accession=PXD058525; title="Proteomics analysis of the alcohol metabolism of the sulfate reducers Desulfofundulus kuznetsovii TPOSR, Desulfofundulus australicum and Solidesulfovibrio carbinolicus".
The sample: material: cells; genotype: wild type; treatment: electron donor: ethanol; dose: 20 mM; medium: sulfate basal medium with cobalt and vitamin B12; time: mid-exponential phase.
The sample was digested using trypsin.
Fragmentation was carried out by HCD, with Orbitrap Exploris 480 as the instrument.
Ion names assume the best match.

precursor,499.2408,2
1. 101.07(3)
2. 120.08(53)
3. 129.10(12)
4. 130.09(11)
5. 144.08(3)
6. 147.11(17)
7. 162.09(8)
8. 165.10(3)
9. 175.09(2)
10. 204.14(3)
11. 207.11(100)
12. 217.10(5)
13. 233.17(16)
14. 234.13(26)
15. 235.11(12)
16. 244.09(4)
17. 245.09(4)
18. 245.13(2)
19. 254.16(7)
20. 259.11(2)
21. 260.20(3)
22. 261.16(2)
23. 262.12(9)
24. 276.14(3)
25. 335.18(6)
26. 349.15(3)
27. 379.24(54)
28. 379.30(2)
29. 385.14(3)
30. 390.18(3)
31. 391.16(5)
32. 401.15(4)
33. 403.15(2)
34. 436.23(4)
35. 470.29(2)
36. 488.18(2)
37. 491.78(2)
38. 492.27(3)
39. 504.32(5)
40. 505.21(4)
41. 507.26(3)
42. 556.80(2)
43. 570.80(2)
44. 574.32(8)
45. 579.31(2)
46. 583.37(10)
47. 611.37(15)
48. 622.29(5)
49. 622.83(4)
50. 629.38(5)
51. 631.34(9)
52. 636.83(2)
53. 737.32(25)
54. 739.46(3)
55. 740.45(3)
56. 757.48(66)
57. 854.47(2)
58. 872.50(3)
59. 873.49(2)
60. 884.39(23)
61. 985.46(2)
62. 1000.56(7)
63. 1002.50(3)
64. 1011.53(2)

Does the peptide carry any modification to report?
No modification to report.

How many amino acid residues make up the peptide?
Number of residues: 9.

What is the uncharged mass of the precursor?
996.467 Da, found by subtracting 1.00728 from the m/z and multiplying the difference by 2.

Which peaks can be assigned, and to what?
120.08: immonium F | 129.10: y1-H2O | 130.09: y1-NH3 | 147.11: y1 | 204.14: y2 | 233.17: a2 | 245.13: y5-H2O^2 | 261.16: b2 | 335.18: y3 | 403.15: internal DDAT | 436.23: y4 | 507.26: y5 | 622.29: y6 | 737.32: y7 | 884.39: y8

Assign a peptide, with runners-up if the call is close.
IFDDATMGK, probability 0.99

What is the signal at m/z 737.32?
m/z: 737.32 | Ion: y7 | Description: the last 7 residues (DDATMGK), charge 1+

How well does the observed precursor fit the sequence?
The calculated m/z comes out at 499.2366, for an error of +8.4 ppm.

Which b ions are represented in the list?
b2.

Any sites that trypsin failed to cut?
Count: 0.